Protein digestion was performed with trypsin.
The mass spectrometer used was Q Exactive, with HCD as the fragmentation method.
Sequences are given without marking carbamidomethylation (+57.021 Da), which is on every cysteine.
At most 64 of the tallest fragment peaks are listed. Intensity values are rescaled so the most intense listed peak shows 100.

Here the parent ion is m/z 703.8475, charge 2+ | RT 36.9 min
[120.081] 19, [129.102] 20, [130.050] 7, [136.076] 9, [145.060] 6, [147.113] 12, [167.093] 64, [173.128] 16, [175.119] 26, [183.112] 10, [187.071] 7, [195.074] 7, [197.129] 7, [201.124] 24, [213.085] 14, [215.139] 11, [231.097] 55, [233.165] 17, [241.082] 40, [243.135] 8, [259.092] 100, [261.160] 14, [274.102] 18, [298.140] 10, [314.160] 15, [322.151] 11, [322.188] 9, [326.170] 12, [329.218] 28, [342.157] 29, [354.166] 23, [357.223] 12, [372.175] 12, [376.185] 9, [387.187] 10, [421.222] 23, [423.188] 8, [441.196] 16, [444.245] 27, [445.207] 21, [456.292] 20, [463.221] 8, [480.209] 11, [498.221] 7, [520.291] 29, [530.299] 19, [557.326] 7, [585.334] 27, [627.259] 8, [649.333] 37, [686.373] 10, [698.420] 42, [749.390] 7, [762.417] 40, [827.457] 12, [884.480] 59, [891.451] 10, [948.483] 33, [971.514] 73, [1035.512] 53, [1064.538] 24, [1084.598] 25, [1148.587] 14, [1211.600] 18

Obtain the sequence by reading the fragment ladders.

In neutral form, the 2+ precursor at m/z 703.8475 has a mass of 1405.680 Da.

Reading from the C-terminal end, the y series starts at water plus a proton (19.018):
y1 175.119: +156.101 = R
y2 322.151: +147.032 = M(+15.99)
y3 421.222: +99.071 = V
y4 520.291: +99.069 = V
y5 649.333: +129.042 = E
y6 762.417: +113.084 = L/I
y7 891.451: +129.034 = E
y8 948.483: +57.032 = G
y9 1035.512: +87.029 = S
y10 1148.587: +113.075 = L/I
MH+ - last y ion: 258.10 = maybe E + E

b ladder as read from the N-terminus, with a proton (1.007) as the base:
b2 259.092: +258.085 = maybe E + E
b3 372.175: +113.083 = L/I

Together the steps give [gap 258.085]LSGELEVVM[Oxidation]R, with each open stretch written as its mass. Mass does not tell L from I, so L stands for either.

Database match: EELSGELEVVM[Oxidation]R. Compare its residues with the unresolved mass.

258.085 Da is EE, whose residues add up to 258.085.
Peptide mass: 1405.676 Da (calculated).

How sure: firm
Fragment ions:
* 175.12 = y(1)
* 231.10 = a(2)
* 241.08 = b(2)-H2O
* 259.09 = b(2)
* 274.10 = int(SGE)
* 322.15 = y(2)
* 354.17 = b(3)-H2O
* 357.22 = y(3)-CH4SO
* 372.18 = b(3)
* 387.19 = int(ELSG)
* 421.22 = y(3)
* 441.20 = b(4)-H2O
* 456.29 = y(4)-CH4SO
* 498.22 = b(5)-H2O
* 520.29 = y(4)
* 585.33 = y(5)-CH4SO
* 627.26 = b(6)-H2O
* 649.33 = y(5)
* 698.42 = y(6)-CH4SO
* 762.42 = y(6)
* 827.46 = y(7)-CH4SO
* 884.48 = y(8)-CH4SO
* 891.45 = y(7)
* 948.48 = y(8)
* 971.51 = y(9)-CH4SO
* 1035.51 = y(9)
* 1084.60 = y(10)-CH4SO
* 1148.59 = y(10)